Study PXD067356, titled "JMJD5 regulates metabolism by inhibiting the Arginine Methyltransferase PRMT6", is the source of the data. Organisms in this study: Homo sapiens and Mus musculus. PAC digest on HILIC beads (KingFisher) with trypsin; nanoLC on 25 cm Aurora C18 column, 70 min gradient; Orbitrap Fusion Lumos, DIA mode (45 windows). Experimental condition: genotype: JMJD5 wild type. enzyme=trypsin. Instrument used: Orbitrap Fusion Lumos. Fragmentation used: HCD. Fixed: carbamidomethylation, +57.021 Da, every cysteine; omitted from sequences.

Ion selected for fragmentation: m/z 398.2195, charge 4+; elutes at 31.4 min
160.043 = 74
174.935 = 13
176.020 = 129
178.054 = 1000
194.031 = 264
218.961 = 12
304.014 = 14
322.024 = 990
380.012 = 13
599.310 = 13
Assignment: unknown
Neutral mass: 1588.849 Da